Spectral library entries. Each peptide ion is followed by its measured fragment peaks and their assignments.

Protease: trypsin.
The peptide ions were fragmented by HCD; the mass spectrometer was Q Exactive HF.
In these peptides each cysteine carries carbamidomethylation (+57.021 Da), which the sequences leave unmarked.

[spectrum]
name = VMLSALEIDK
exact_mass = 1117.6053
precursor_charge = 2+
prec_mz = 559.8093
#Mass I Ion
104.053 0.107 Imm-M
110.072 0.033
110.097 0.055
120.048 0.033
120.081 0.032
129.102 0.064 y1-H2O
130.087 0.028 y1-NH3
133.061 0.023
136.076 0.068
147.113 0.054 y1
155.118 0.799
157.134 0.042 int AL-CO
158.100 0.018
159.077 0.020 int SA
171.149 0.050
172.116 0.022
173.129 0.056 int LS-CO
175.119 0.026
183.113 0.035 int LS-H2O
183.149 0.019
185.129 0.043 int AL
199.144 0.024
201.124 0.090 int LS
203.121 1.000 a2
214.090 0.028
215.139 0.019 int LE-CO
217.137 0.095 int ML-CO
229.119 0.036 int ID
231.116 0.425 b2
243.135 0.070 int LE
245.095 0.029
245.133 0.031 int ML
247.111 0.105
251.103 0.019
254.150 0.072 int LSA-H2O
262.140 0.118 y2
272.161 0.086 int LSA
288.202 0.063
314.170 0.034 int ALE
332.164 0.016 int MLS
350.136 0.028
357.250 0.024
375.224 0.122 y3
383.193 0.045
385.244 0.015 int LSAL
401.203 0.140 int SALE
468.280 0.017
486.295 0.025
496.279 0.042
503.189 0.020
504.265 0.096 y4
514.288 0.084
531.288 0.035
542.284 0.016
599.374 0.015
617.349 0.076 y5
644.369 0.022
688.385 0.118 y6
775.418 0.335 y7
825.460 0.016
870.495 0.032 y8-H2O
888.502 0.416 y8
1019.541 0.101 y9
1040.542 0.016
Confidence: very high, 99%

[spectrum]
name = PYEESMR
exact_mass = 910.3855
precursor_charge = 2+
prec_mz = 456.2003
#Mass I Ion
102.056 0.033 Imm-E
104.053 0.029 Imm-M
110.072 0.031
112.088 0.034 Imm-R-NH3
113.072 0.013
115.087 0.021
116.071 0.016
120.081 0.041
129.103 0.020
136.076 0.305 Imm-Y
143.081 0.018
147.113 0.016
156.077 0.013
158.093 0.078 y1-NH3
175.119 0.221 y1
179.151 0.012
185.165 0.013
191.085 0.020 int SM-CO
197.129 0.024
207.113 0.025
209.092 0.013
215.139 0.021
219.080 0.025 int SM
233.129 0.847 a2
247.107 0.011
259.093 0.014 int EE
261.124 0.140 b2
265.119 0.036 int YE-CO
272.174 0.021
289.134 0.046 y2-NH3
293.114 0.041 int YE
302.812 0.011
306.159 0.042 y2
323.135 0.012
328.115 0.035 int EES-H2O
330.111 0.016
346.123 0.029 int EES
358.158 0.013
365.148 0.011
371.240 0.024
376.164 0.044 y3-NH3
383.158 0.015
390.167 0.033 b3
393.192 0.166 y3
394.201 0.012
422.157 0.016 int YEE
438.270 0.011
459.157 0.017
476.247 0.014
500.283 0.011
504.221 0.021 y4-H2O
505.210 0.019 y4-NH3
522.235 0.275 y4
539.256 0.016
616.723 0.013
633.267 0.101 y5-H2O
634.261 0.045
651.277 0.765 y5
678.349 0.017
779.307 0.016
796.325 0.019 y6-H2O
797.318 0.032 y6-NH3
814.340 1.000 y6
824.330 0.015
Confidence: very high, 99%